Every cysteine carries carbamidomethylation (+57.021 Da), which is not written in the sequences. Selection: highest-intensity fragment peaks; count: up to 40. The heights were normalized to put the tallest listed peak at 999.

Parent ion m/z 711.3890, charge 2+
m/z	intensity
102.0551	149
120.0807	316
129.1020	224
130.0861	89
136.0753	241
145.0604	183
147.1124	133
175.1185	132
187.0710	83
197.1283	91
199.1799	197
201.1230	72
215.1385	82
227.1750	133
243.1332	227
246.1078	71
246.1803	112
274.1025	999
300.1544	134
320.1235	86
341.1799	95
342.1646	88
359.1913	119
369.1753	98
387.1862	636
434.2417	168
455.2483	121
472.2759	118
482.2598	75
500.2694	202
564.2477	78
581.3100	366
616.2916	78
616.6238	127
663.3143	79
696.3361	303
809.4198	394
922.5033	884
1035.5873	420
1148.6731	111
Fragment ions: y1 (147.1124), y2 (246.1803), y4 (434.2417), y5 (581.3100), y6 (696.3361), y7 (809.4198), y8 (922.5033), y9 (1035.5873), y10 (1148.6731), b2 (145.0604), b3 (274.1025), b4 (387.1862), b5 (500.2694), y1-H2O (129.1020), y1-NH3 (130.0861), b4-H2O (369.1753), b5-H2O (482.2598), a3 (246.1078), a4 (359.1913), a5 (472.2759), int(GE) (187.0710), int(LI-CO) (199.1799), int(EL-CO) (215.1385), int(LI) (227.1750), int(EL) (243.1332), int(GEL) (300.1544), int(DFG) (320.1235), immonium E (102.0551), immonium F (120.0807)
Proposed sequence: SGELILLDFGMVK
Estimated probability: 99%
Monoisotopic mass: 1420.7636 Da
Matched intensity: 86%
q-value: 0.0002
Observed mass: 1420.763 Da
Stretches of unproven order: S1-G2, G10-M11

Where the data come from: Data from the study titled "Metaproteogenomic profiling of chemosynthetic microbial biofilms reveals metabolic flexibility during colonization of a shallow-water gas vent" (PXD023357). Sample conditions: organism: microbial mat metagenome (Epsilon- and Gammaproteobacteria); material: filamentous microbial biofilm; setting: shallow-water marine gas vent, about 3 m depth; extract: total protein, Laemmli buffer and urea, in-gel trypsin digest; method: label-free nanoLC-MS/MS, C18, Q Exactive HF, data-dependent acquisition. enzyme=trypsin.